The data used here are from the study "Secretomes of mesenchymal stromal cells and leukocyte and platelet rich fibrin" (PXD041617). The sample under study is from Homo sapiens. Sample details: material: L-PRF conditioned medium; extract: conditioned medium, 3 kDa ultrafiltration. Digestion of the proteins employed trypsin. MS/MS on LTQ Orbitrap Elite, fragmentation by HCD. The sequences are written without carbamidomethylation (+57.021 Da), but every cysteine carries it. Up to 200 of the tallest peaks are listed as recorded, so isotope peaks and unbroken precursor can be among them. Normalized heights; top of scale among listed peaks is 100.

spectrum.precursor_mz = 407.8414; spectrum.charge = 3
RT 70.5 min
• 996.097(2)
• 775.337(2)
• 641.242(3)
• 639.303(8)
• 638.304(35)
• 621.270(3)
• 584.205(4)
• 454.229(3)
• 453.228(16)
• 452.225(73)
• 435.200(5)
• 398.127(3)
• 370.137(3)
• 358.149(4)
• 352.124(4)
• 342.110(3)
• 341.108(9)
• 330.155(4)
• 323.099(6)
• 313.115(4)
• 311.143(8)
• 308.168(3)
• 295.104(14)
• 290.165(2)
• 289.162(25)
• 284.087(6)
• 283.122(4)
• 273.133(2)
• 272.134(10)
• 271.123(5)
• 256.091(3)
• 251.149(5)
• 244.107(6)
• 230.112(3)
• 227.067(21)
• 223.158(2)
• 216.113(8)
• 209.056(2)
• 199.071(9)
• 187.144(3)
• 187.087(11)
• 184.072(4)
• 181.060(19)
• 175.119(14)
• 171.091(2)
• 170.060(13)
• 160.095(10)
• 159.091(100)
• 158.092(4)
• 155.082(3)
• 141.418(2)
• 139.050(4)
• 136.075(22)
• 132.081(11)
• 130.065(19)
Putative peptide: [-18.0106]-EDGGGWWYNR [favoured]
Measured neutral mass: 1220.502 Da
Assignments: [(175.119, "y1"), (289.162, "y2"), (452.225, "y3"), (638.304, "y4"), (227.067, "b2"), (284.087, "b3"), (341.108, "b4"), (398.127, "b5"), (584.205, "b6"), (158.092, "y1-NH3"), (272.134, "y2-NH3"), (435.200, "y3-NH3"), (311.143, "y4-NH3 2+"), (209.056, "b2-H2O"), (323.099, "b4-H2O"), (199.071, "a2"), (256.091, "a3"), (313.115, "a4"), (370.137, "a5"), (216.113, "int GW-CO"), (244.107, "int GW"), (358.149, "int GGGW"), (136.075, "imm(Y)"), (159.091, "imm(W)"), (160.095, "imm(W) 13C"), (290.165, "y2 13C"), (342.110, "b4 13C"), (453.228, "y3 13C"), (454.229, "y3 13C2"), (639.303, "y4 13C")]